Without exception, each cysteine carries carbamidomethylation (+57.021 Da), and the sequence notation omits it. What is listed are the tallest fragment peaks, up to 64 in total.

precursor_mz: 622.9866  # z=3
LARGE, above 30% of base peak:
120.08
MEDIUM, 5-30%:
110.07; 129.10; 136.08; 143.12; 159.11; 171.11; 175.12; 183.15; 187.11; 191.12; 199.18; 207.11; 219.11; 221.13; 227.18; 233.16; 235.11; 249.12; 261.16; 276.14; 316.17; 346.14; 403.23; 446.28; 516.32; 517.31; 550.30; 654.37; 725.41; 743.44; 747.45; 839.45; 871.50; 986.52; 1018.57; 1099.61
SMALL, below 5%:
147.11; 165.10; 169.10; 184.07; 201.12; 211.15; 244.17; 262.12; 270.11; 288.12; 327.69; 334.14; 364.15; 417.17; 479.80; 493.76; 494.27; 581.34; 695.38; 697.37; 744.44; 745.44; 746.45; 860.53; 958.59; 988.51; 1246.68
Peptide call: VSFADTFLFNAHASAIR
Chance of being right: 99%
Modifications: none
Formula: C86H127N23O24
Share of listed intensity explained: 62%
Backbone bonds with an ion: 10 of 16
Taxon: Neurospora crassa
Precursor neutral mass: 1865.938 Da
Peak identities: y1 175.12, y4 446.28, y5 517.31, y6 654.37, y6(2+) 327.69, y7 725.41, y8 839.45, y9 986.52, y9(2+) 493.76, y10 1099.61, y10(2+) 550.30, y11 1246.68, b2 187.11, b2-H2O 169.10, b3-H2O 316.17, a2 159.11, int FA-CO 191.12, int SF-CO 207.11, int FA 219.11, int TF-CO 221.13, int FL-CO 233.16, int SF 235.11, int TF 249.12, int FL 261.16, int FN 262.12, int ADT-H2O 270.11, int ADT 288.12, int FAD 334.14, int DTF-H2O 346.14, int DTF 364.15, imm. H 110.07, imm. F 120.08, y9(2+)+i 494.27

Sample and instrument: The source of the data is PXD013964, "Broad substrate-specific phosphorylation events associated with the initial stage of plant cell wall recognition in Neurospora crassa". Biological source: Neurospora crassa. The sample: strain: FGSC 2489; genotype: wild type; medium: Vogel's salts, pre-grown on 2% sucrose; treatment: cellobiose; dose: 0.5%; time: 2 minute. The proteins were cleaved with trypsin. The measurements were made on Q Exactive.